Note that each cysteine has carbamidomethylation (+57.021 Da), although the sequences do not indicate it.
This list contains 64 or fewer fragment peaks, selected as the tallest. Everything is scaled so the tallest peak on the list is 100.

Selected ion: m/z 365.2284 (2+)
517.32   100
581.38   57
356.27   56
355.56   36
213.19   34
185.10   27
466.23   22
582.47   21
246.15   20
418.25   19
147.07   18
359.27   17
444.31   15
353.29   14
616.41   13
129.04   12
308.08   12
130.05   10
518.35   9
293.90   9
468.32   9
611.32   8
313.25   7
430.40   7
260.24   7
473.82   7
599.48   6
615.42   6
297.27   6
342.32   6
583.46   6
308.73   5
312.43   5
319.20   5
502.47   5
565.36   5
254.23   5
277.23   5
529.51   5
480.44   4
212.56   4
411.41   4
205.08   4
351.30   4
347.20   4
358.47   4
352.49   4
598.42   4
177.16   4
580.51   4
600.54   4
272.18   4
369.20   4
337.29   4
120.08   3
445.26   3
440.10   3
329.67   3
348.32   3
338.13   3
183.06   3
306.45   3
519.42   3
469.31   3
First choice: LVVVGDK
Reliability: 99%
Modified residues: none
Precursor mass error: -1.4 ppm
Intensity explained: 44%
Cleavages seen: 6 of 6
Protein: Small ribosomal subunit protein uS5 (rpsE, P21467)
Species: Bacillus subtilis
Measured neutral mass: 728.442 Da
Identified fragments:
* 129.04 = y1-H2O
* 147.07 = y1
* 185.10 = a2
* 213.19 = b2
* 319.20 = y3
* 356.27 = parent-H2O^2
* 411.41 = b4
* 418.25 = y4
* 468.32 = b5
* 469.31 = b5 isotope
* 517.32 = y5
* 518.35 = y5 isotope
* 565.36 = b6-H2O
* 598.42 = y6-H2O
* 616.41 = y6

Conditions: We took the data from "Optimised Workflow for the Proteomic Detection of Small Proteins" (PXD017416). The analysed material came from Bacillus subtilis subsp. subtilis str. 168. Digest: trypsin. Ion dissociation was performed by CID. The fragment scans are low resolution (about ±0.5 m/z).